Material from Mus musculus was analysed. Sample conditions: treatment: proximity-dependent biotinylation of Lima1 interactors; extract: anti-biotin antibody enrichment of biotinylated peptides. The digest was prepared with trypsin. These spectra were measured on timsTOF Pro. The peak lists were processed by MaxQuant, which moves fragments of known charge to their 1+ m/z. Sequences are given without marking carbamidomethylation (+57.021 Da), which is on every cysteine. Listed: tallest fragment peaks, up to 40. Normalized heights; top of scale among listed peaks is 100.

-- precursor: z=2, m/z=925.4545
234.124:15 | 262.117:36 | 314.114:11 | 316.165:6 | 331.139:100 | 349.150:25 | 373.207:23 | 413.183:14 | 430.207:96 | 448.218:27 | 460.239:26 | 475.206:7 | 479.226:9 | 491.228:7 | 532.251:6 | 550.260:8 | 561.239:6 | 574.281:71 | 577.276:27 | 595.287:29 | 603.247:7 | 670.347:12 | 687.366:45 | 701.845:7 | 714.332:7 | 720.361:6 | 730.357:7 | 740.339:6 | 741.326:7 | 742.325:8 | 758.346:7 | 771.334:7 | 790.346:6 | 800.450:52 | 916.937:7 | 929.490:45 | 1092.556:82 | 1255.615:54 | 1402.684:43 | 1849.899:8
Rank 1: NFSVFYYEILNSPEK - 99%
Molecular formula: C88H124N18O26 | Explained intensity: 87% | Measured neutral mass: 1848.894 Da | Termini: one end was not made by the enzyme | Order taken from the database: N1-F2, P13-K15
Fragment ions: y3 (373.207); y4 (460.239); y5 (574.281); y6 (687.366); y7 (800.450); y8 (929.490); y9 (1092.556); y10 (1255.615); y11 (1402.684); y11^2+ (701.845); b2 (262.117); b3 (349.150); b4 (448.218); b5 (595.287); b6 (758.346); b3-18 (331.139); b4-18 (430.207); b5-18 (577.276); b6-18 (740.339); b6-17 (741.326); a2 (234.124); a6 (730.357); precursor-17^2+ (916.937); precursor (1849.899); internal-FYYE (603.247)